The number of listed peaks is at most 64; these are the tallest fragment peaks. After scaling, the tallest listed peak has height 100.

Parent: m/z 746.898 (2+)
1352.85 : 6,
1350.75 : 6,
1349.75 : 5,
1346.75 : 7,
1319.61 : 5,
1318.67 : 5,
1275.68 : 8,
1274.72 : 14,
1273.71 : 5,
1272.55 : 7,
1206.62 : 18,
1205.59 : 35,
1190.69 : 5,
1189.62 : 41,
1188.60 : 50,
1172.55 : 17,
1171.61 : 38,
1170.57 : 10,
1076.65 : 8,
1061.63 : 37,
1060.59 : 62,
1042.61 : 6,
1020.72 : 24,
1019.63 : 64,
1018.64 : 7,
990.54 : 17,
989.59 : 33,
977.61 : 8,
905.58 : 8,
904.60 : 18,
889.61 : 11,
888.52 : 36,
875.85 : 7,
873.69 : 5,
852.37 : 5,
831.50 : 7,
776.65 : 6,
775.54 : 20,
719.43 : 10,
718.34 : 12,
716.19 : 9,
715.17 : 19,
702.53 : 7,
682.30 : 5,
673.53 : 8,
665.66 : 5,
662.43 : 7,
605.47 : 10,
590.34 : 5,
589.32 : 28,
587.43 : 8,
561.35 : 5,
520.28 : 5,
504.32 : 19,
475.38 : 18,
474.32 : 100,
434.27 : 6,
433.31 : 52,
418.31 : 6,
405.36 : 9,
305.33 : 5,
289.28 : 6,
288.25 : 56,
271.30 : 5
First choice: [+304.2054]-QATGIEDGELR
ID confidence: 99%
Chemical formula: C55[13C]7H105N18[15N]O23
Monoisotopic mass: 1491.7836 Da
Share of listed intensity explained: 77%
Bonds covered: 10 of 10
From protein: Cullin-4B (Cul4b, A6JMK5)
Observed mass: 1491.781 Da
Ion assignments:
1352.85 : 6 unknown,
1350.75 : 6 unknown,
1349.75 : 5 unknown,
1346.75 : 7 unknown,
1319.61 : 5 b10 M+1,
1318.67 : 5 b10,
1275.68 : 8 unknown,
1274.72 : 14 unknown,
1273.71 : 5 unknown,
1272.55 : 7 unknown,
1206.62 : 18 b9 M+1,
1205.59 : 35 b9,
1190.69 : 5 unknown,
1189.62 : 41 b9-NH3 M+1,
1188.60 : 50 b9-NH3,
1172.55 : 17 unknown,
1171.61 : 38 unknown,
1170.57 : 10 unknown,
1076.65 : 8 b8,
1061.63 : 37 y10 M+1,
1060.59 : 62 y10,
1042.61 : 6 y10-H2O,
1020.72 : 24 b7 M+1,
1019.63 : 64 b7,
1018.64 : 7 unknown,
990.54 : 17 y9 M+1,
989.59 : 33 y9,
977.61 : 8 unknown,
905.58 : 8 b6 M+1,
904.60 : 18 b6,
889.61 : 11 y8 M+1,
888.52 : 36 y8,
875.85 : 7 unknown,
873.69 : 5 unknown,
852.37 : 5 unknown,
831.50 : 7 y7,
776.65 : 6 b5 M+1,
775.54 : 20 b5,
719.43 : 10 unknown,
718.34 : 12 y6,
716.19 : 9 unknown,
715.17 : 19 unknown,
702.53 : 7 unknown,
682.30 : 5 unknown,
673.53 : 8 unknown,
665.66 : 5 unknown,
662.43 : 7 b4,
605.47 : 10 b3,
590.34 : 5 y5 M+1,
589.32 : 28 y5,
587.43 : 8 b3-H2O,
561.35 : 5 unknown,
520.28 : 5 unknown,
504.32 : 19 b2,
475.38 : 18 y4 M+1,
474.32 : 100 y4,
434.27 : 6 b1 M+1,
433.31 : 52 b1,
418.31 : 6 unknown,
405.36 : 9 a1,
305.33 : 5 unknown,
289.28 : 6 unknown,
288.25 : 56 y2,
271.30 : 5 y2-NH3

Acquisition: The sample was obtained from Rattus rattus. Recorded for this sample: material: INS-1E insulinoma cells; strain: INS-1E. Protease: trypsin. Spectra were recorded on LTQ Orbitrap Velos using CID fragmentation. MS2 resolution: low (0.5 m/z tolerance).